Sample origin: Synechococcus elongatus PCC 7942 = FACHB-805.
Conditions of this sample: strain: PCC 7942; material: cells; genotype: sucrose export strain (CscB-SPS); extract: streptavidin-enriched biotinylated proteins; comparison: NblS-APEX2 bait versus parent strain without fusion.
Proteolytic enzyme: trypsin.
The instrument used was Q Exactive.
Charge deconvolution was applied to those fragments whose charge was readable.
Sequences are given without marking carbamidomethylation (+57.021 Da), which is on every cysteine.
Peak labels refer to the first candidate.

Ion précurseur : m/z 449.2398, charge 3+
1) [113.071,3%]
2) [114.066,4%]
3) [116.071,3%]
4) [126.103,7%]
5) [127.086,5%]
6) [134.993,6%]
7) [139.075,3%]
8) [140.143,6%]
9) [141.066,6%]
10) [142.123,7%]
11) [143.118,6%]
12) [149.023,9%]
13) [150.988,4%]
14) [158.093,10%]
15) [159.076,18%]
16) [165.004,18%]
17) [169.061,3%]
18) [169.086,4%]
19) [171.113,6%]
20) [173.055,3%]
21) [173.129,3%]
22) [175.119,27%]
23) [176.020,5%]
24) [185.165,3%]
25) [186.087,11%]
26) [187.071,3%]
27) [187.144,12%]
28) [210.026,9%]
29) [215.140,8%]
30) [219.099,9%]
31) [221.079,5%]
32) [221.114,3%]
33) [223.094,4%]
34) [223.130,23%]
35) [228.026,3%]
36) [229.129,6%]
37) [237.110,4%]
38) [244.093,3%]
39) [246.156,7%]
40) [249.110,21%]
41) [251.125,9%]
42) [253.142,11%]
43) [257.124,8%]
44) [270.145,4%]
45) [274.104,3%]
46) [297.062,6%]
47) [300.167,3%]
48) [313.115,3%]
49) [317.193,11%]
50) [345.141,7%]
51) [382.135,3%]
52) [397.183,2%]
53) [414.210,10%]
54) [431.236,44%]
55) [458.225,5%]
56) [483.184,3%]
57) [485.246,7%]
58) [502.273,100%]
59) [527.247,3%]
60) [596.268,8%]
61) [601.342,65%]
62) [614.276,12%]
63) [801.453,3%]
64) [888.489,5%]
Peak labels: y1 +R (175.12) | y2 +A (246.16) | y3 +A (317.19) | y4 +N (431.24) | y5 +A (502.27) | y6 +V (601.34) | y8 +SI (801.45) | y9 +S (888.49) | b2 +IT (215.14) | b5 +GN(deam)A (458.23) | y1-NH3 (158.09) | y2-NH3 (229.13) | y3-NH3 (300.17) | y4-NH3 (414.21) | y5-NH3 (485.25) | b6-H2O (527.25) | b7-H2O (614.28) | a2 (187.14) | internal TG-H2O (141.07) | internal VA-CO (143.12) | internal TG (159.08) | internal VA (171.11) | internal GN(deam) (173.06) | internal AN (186.09) | internal N(deam)A (187.07) | internal GN(deam)A (244.09) | internal ANA (257.12) | internal TGN(deam) (274.10) | internal TGN(deam)A (345.14)
Rank 1: ITGN(deam)ASSIVANAAR, 0.95
Elemental formula: C55H96N18O21
Calculated monoisotopic mass: 1344.6997 Da
Share of listed intensity explained: 65%
Bonds covered: 9 of 13
Observed mass: 1344.698 Da